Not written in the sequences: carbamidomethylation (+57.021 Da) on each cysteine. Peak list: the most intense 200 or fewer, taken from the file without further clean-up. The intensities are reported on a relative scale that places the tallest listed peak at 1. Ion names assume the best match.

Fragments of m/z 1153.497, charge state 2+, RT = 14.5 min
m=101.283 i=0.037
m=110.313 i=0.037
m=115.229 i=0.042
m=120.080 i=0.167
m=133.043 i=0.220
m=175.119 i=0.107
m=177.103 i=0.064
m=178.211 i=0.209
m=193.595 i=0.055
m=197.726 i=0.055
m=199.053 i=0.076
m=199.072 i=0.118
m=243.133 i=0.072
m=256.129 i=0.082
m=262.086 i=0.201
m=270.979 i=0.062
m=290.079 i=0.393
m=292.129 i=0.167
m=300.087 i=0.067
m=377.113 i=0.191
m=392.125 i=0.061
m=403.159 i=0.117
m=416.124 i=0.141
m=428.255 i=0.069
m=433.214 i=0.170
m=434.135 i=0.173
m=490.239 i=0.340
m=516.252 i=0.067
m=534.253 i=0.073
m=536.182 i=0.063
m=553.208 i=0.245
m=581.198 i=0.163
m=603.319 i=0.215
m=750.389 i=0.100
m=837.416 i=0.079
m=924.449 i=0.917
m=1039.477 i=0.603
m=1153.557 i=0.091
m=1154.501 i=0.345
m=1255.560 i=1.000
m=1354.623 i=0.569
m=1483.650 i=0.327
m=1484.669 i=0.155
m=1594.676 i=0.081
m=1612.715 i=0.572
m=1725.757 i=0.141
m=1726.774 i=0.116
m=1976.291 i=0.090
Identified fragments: 120.080 imm(F) | 133.043 a1 | 175.119 y1 | 243.133 int(IE) | 262.086 a2 | 290.079 b2 | 292.129 int(SGF) | 377.113 b3 | 416.124 b4-H2O | 433.214 y5 | 434.135 b4 | 490.239 y6 | 553.208 a5 | 581.198 b5 | 603.319 y7 | 750.389 y8 | 837.416 y9 | 924.449 y10 | 1039.477 y11 | 1255.560 y13 | 1354.623 y14 | 1483.650 y15 | 1594.676 y16-H2O | 1612.715 y16
Top hit: CESGFIEEVTDDSSFLGGGGSR (99%)
Bond coverage: 16 of 21 | Precursor neutral mass: 2304.979 Da

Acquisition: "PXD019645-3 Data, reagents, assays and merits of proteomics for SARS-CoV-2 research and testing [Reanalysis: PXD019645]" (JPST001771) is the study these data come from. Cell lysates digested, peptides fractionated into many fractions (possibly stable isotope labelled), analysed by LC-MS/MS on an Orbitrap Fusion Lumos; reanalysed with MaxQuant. Conditions of this sample: material: cells. Digestion protease: trypsin. The mass spectrometer was Orbitrap Fusion Lumos.